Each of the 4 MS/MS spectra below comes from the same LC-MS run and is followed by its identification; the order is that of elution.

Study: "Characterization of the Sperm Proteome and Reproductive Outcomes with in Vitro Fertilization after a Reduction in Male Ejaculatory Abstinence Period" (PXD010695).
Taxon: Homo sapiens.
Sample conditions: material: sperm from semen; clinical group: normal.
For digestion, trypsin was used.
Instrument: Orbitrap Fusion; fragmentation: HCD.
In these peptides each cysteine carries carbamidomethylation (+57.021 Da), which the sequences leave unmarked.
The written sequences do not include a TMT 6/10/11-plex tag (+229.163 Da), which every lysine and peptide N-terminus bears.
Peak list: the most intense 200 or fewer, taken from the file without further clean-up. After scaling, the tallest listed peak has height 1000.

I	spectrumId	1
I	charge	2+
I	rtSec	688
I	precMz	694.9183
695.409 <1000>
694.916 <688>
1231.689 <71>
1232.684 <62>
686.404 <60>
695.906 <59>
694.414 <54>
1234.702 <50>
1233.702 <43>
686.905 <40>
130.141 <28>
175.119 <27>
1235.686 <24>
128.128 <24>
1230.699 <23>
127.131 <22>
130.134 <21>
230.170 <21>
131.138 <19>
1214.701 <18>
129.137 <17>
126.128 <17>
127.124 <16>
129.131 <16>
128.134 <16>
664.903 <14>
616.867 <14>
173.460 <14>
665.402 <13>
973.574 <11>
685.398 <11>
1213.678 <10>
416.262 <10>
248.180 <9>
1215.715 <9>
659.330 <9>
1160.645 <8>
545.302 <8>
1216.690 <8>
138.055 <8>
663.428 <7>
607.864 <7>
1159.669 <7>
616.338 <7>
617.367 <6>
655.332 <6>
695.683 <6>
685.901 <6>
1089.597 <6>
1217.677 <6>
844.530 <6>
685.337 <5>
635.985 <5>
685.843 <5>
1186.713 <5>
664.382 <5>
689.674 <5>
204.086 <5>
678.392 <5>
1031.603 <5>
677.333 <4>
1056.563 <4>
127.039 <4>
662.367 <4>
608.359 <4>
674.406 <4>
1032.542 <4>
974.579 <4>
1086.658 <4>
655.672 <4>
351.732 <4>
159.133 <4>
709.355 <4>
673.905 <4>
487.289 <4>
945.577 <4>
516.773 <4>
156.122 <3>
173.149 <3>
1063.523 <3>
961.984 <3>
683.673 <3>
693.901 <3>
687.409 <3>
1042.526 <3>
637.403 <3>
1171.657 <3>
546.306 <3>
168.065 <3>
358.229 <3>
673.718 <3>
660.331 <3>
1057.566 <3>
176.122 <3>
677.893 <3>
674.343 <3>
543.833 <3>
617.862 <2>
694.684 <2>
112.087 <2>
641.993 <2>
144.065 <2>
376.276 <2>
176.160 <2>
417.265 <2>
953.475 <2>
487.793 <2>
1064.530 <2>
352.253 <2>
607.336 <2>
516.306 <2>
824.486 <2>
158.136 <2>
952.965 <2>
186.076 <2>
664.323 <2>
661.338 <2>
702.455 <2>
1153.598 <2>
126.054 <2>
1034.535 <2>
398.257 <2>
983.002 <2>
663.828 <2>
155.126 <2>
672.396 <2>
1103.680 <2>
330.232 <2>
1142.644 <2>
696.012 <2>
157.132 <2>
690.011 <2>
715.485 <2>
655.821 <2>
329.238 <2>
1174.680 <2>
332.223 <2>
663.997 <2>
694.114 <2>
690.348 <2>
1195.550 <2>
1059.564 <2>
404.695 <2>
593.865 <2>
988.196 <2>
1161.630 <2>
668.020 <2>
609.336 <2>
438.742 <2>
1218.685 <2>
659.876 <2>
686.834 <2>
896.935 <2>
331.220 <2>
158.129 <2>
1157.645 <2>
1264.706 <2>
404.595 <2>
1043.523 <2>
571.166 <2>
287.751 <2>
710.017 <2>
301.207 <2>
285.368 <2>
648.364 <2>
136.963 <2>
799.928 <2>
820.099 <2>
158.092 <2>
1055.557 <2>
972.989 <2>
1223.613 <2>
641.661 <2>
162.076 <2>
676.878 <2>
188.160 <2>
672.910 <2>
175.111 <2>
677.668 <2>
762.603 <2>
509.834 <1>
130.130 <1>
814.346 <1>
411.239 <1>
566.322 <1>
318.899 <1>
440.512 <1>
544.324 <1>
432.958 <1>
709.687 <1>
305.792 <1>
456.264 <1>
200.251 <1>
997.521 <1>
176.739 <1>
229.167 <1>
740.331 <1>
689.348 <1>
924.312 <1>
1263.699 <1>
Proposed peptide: QKEELQR
P(correct): 95%
Assigned peaks: imm. R-NH3 112.087 | reporter ion 126.128 | reporter ion 127.124 | reporter ion 127.131 | reporter ion 128.128 | reporter ion 128.134 | reporter ion 129.131 | reporter ion 129.137 | reporter ion 130.130 | reporter ion 130.134 | reporter ion 130.141 | reporter ion 131.138 | y1-NH3+ 158.092 | y1+ 175.119 | y1+ isotope 176.122 | intact tag 230.170 | a1+ 330.232 | b1+ 358.229 | y3+ 416.262 | y3+ isotope 417.265 | b4++ 487.289 | b4++ isotope 487.793 | y6++ 516.306 | b5++ 543.833 | y4+ 545.302 | y4+ isotope 546.306 | b6++ 607.864 | y5+ 674.343 | precursor-NH3++ 686.404 | precursor-NH3++ isotope 686.905 | precursor-NH3++ 2nd isotope 687.409 | precursor++ 694.916 | b2+ 715.485 | b3+ 844.530 | a4+ 945.577 | b4+ 973.574 | b4+ isotope 974.579 | y6+ 1031.603 | b5+ 1086.658 | a6+ 1186.713 | b6+ 1214.701

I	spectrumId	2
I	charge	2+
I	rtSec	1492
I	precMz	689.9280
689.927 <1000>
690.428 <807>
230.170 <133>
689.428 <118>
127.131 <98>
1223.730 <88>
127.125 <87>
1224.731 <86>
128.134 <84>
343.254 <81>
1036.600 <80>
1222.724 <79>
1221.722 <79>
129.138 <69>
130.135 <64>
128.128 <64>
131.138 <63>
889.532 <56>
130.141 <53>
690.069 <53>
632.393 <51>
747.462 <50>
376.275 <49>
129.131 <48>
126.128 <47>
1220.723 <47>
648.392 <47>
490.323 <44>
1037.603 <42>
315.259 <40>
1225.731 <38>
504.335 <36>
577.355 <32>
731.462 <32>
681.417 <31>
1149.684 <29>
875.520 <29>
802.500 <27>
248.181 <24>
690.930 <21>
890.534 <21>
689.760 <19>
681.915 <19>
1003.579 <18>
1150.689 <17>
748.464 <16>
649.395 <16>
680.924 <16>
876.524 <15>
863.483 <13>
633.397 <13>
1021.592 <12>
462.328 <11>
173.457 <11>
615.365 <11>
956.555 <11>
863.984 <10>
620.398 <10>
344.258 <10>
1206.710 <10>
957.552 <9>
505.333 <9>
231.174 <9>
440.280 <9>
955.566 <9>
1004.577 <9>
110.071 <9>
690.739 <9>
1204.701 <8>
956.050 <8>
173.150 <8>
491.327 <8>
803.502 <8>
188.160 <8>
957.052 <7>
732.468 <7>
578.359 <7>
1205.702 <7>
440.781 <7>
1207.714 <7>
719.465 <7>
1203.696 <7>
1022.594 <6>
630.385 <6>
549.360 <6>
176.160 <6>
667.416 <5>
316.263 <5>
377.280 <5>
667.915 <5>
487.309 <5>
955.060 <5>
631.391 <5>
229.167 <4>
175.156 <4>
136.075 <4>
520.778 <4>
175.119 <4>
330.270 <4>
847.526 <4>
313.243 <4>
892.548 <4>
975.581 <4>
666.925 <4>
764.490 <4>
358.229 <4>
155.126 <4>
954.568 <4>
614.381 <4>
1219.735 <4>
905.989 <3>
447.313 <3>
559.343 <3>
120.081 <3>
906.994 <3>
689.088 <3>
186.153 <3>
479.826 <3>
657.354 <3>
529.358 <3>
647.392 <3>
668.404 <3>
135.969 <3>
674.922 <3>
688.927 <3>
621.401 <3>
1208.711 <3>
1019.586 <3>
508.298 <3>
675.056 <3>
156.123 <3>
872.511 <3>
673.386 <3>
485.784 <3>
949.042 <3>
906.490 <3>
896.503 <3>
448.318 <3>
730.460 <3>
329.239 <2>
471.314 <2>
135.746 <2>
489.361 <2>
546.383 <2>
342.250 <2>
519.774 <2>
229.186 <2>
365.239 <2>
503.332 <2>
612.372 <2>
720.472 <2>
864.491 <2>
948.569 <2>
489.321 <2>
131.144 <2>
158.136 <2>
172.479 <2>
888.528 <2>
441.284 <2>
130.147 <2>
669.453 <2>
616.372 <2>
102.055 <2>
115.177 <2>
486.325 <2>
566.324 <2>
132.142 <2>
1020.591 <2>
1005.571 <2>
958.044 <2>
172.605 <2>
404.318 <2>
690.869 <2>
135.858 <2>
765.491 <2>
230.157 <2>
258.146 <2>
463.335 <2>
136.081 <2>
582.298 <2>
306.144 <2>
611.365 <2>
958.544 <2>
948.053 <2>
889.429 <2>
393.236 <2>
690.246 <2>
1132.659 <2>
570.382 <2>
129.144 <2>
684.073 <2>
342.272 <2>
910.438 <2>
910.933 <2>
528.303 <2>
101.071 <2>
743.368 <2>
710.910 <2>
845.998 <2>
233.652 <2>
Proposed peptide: LFSAVQQK
P(correct): 99%
Assigned peaks: imm. Q 101.071 | imm. F 120.081 | reporter ion 126.128 | reporter ion 127.125 | reporter ion 127.131 | reporter ion 128.128 | reporter ion 128.134 | reporter ion 129.131 | reporter ion 129.138 | reporter ion 129.144 | reporter ion 130.135 | reporter ion 130.141 | reporter ion 130.147 | reporter ion 131.138 | reporter ion 131.144 | reporter ion isotope 132.142 | intact tag 230.170 | intact tag isotope 231.174 | internal-SAV 258.146 | internal-FSA 306.144 | a1+ 315.259 | a1+ isotope 316.263 | b1+ 343.254 | b1+ isotope 344.258 | y1+ 376.275 | y1+ isotope 377.280 | y5-NH3++ 393.236 | a2+ 462.328 | a2+ isotope 463.335 | y2-H2O+ 486.325 | y2-NH3+ 487.309 | b2+ 490.323 | b2+ isotope 491.327 | y2+ 504.335 | a3+ 549.360 | b3-H2O+ 559.343 | b3+ 577.355 | b3+ isotope 578.359 | y3-H2O+ 614.381 | y3-NH3+ 615.365 | y3-NH3+ isotope 616.372 | a4+ 620.398 | a4+ isotope 621.401 | b4-H2O+ 630.385 | b4-H2O+ isotope 631.391 | y3+ 632.393 | y3+ isotope 633.397 | b4+ 648.392 | b4+ isotope 649.395 | precursor-H2O++ 680.924 | precursor-NH3++ 681.417 | precursor-NH3++ isotope 681.915 | precursor++ 689.927 | precursor++ isotope 690.428 | precursor++ 2nd isotope 690.930 | a5+ 719.465 | a5+ isotope 720.472 | y4+ 731.462 | y4+ isotope 732.468 | b5+ 747.462 | b5+ isotope 748.464 | y5+ 802.500 | y5+ isotope 803.502 | a6+ 847.526 | y6-NH3+ 872.511 | b6+ 875.520 | b6+ isotope 876.524 | y6+ 889.532 | y6+ isotope 890.534 | a7+ 975.581 | b7+ 1003.579 | b7+ isotope 1004.577 | y7+ 1036.600 | y7+ isotope 1037.603

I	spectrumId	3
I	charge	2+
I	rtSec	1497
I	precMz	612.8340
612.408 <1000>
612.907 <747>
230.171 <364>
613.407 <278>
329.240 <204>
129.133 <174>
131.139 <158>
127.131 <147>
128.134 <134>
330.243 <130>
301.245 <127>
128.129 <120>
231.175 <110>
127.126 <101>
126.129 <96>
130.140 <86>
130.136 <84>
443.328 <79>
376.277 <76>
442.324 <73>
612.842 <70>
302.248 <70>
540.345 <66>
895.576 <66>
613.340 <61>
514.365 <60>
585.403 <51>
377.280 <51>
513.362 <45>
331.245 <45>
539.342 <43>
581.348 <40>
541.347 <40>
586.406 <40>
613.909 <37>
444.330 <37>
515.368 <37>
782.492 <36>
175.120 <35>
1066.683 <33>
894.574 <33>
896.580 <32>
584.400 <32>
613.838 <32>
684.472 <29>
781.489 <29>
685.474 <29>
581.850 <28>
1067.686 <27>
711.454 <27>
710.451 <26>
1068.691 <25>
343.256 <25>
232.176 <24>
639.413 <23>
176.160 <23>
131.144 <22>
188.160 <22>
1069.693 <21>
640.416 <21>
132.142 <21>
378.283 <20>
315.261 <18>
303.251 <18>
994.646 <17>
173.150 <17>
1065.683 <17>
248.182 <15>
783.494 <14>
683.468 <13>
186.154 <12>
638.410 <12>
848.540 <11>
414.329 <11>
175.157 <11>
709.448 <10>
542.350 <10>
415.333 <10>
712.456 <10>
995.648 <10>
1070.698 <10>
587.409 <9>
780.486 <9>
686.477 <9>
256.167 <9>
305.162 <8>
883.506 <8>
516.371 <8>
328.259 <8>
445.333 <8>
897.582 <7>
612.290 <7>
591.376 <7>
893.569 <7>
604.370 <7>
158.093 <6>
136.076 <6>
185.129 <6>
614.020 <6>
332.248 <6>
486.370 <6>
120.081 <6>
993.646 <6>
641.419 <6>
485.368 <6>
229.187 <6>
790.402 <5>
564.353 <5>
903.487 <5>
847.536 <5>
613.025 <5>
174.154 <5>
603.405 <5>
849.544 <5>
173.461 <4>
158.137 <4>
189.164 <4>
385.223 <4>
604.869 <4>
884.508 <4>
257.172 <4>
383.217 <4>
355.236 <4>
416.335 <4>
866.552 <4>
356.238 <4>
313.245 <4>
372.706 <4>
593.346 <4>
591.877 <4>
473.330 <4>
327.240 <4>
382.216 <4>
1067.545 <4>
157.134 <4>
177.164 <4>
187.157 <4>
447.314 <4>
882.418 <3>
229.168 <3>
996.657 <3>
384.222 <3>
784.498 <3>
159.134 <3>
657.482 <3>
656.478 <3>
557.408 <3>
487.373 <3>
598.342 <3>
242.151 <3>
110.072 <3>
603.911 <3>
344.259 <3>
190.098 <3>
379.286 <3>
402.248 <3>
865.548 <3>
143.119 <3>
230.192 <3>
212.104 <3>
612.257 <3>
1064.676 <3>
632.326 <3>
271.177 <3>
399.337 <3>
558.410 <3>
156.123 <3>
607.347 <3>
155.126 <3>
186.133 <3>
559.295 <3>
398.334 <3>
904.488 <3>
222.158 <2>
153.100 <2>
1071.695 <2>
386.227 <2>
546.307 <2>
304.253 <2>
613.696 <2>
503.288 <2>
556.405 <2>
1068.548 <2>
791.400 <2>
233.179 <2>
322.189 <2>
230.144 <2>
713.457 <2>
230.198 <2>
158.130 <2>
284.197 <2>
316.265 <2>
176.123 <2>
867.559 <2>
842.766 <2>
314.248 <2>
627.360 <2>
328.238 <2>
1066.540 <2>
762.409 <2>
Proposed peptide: LCEGTLFR
P(correct): 90%
Assigned peaks: imm. F 120.081 | reporter ion 126.129 | reporter ion 127.126 | reporter ion 127.131 | reporter ion 128.129 | reporter ion 128.134 | reporter ion 129.133 | reporter ion 130.136 | reporter ion 130.140 | reporter ion 131.139 | reporter ion 131.144 | reporter ion isotope 132.142 | y1-NH3+ 158.093 | y1+ 175.120 | y1+ isotope 176.123 | intact tag 230.171 | intact tag isotope 231.175 | intact tag 2nd isotope 232.176 | intact tag 3rd isotope 233.179 | y2-NH3+ 305.162 | a1+ 315.261 | a1+ isotope 316.265 | y2+ 322.189 | b1+ 343.256 | b1+ isotope 344.259 | b2+ 503.288 | y5+ 593.346 | precursor++ 612.842 | precursor++ isotope 613.340 | precursor++ 2nd isotope 613.838 | b3+ 632.326 | a5+ 762.409 | b5+ 790.402 | b5+ isotope 791.400 | y7+ 882.418 | b6+ 903.487 | b6+ isotope 904.488

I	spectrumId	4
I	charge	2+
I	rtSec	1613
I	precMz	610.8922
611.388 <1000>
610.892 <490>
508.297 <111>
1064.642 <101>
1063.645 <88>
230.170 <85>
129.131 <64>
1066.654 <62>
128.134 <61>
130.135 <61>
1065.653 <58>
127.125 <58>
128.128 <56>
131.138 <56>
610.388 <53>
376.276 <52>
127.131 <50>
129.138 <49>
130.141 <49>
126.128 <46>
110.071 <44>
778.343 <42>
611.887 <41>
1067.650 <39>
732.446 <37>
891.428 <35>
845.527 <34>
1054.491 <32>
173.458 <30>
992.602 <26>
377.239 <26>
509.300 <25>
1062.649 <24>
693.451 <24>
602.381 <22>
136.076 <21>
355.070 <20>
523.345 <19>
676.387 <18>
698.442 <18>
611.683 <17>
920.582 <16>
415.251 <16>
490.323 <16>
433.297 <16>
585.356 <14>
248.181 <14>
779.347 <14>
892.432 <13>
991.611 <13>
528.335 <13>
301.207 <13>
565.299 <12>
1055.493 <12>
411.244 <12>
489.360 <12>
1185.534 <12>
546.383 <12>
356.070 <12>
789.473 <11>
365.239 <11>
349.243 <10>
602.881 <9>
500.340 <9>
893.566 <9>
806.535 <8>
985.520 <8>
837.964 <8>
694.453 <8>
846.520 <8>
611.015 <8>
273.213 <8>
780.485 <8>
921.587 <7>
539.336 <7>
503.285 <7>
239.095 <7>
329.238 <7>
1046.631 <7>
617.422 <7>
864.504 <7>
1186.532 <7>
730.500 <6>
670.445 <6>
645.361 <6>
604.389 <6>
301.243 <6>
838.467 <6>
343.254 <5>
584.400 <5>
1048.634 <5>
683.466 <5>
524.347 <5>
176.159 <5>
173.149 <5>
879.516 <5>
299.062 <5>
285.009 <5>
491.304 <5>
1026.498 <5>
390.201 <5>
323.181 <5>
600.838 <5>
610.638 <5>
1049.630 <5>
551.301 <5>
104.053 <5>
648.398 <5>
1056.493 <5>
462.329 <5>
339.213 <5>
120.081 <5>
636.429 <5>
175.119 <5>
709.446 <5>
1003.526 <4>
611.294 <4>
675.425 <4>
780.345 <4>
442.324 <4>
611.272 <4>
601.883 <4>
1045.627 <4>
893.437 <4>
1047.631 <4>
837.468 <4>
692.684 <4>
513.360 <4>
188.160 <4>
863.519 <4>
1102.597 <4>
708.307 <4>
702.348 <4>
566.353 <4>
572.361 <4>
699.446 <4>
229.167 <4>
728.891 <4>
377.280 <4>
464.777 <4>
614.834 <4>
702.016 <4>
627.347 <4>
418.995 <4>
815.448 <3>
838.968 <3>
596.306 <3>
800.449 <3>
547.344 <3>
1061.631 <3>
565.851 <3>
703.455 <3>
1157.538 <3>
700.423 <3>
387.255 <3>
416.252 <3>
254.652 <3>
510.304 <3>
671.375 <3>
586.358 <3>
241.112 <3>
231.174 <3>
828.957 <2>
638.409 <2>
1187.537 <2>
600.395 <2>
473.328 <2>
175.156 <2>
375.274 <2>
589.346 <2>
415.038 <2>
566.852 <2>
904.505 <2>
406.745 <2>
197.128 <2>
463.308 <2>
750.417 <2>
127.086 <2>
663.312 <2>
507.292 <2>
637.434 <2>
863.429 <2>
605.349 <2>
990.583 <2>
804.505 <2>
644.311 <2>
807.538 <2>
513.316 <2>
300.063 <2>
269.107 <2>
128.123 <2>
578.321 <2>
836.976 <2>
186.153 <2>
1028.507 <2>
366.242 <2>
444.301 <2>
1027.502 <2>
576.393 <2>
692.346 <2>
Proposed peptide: ANLGIFK
P(correct): 99%
Assigned peaks: imm. F 120.081 | reporter ion 126.128 | reporter ion 127.125 | reporter ion 127.131 | reporter ion 128.123 | reporter ion 128.128 | reporter ion 128.134 | reporter ion 129.131 | reporter ion 129.138 | reporter ion 130.135 | reporter ion 130.141 | reporter ion 131.138 | intact tag 230.170 | intact tag isotope 231.174 | a1+ 273.213 | b1+ 301.207 | y1+ 376.276 | y1+ isotope 377.280 | a2+ 387.255 | b2+ 415.251 | b2+ isotope 416.252 | a3+ 500.340 | y2+ 523.345 | y2+ isotope 524.347 | b3+ 528.335 | b4+ 585.356 | b4+ isotope 586.358 | precursor-H2O++ 601.883 | precursor-NH3++ 602.381 | precursor-NH3++ isotope 602.881 | precursor++ 610.892 | y3+ 636.429 | y3+ isotope 637.434 | a5+ 670.445 | y4+ 693.451 | y4+ isotope 694.453 | b5+ 698.442 | b5+ isotope 699.446 | y5+ 806.535 | y5+ isotope 807.538 | y6+ 920.582 | y6+ isotope 921.587
Apparently also in the isolation window: FIGELGK [z=2] - y2+ 433.297 | b2+ 490.323 | y3+ 546.383 | b3+ 547.344 | y4+ 675.425 | b4+ 676.387 | y5+ 732.446 | b5+ 789.473 | y6+ 845.527